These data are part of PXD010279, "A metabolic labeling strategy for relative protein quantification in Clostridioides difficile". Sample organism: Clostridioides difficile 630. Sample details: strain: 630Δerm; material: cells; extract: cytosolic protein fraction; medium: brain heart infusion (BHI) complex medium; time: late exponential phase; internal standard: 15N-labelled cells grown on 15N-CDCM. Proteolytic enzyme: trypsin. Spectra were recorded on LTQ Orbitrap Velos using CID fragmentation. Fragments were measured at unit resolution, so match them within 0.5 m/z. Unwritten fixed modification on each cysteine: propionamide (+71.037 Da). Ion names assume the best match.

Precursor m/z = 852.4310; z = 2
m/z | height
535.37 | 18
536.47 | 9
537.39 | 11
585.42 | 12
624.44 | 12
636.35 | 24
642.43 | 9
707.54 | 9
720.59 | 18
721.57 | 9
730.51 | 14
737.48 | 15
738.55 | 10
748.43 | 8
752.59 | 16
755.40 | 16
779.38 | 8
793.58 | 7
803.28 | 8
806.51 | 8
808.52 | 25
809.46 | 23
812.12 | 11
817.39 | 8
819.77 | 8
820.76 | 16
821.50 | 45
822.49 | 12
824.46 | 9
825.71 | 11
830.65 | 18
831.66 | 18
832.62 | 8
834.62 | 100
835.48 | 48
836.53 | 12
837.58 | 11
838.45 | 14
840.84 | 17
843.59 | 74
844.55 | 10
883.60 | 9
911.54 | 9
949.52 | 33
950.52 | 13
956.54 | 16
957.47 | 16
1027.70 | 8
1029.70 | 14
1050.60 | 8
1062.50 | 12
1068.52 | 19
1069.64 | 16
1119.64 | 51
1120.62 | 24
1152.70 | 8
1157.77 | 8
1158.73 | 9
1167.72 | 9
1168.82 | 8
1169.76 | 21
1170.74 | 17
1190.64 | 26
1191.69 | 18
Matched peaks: 535.37 is y(5), 636.35 is y(6), 707.54 is y(7), 821.50 is y(8), 949.52 is y(9), 1062.50 is y(10), 1119.64 is y(11), 1190.64 is y(12), 752.59 is y(15)++, 585.42 is b(6), 642.43 is b(7), 883.60 is b(9), 1169.76 is b(12), 624.44 is b(7)-H2O, 737.48 is b(8)-H2O, 1050.60 is b(11)-H2O, 1152.70 is b(12)-NH3, 843.59 is p-H2O++, 822.49 is y(8) isotope, 950.52 is y(9) isotope, 1120.62 is y(11) isotope, 1170.74 is b(12) isotope, 1191.69 is y(12) isotope
Candidate: SIAEIAGLQNATGSDTR - confident
Modifications: none
Elemental formula: C69H118N22O28
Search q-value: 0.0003
Source protein: Glycine reductase complex component C subunit beta (Protein PC beta) (grdC, Q185M4)
Neutral mass: 1702.847 Da
Order not shown by the fragments: S1-I2, A3-I5, G13-R17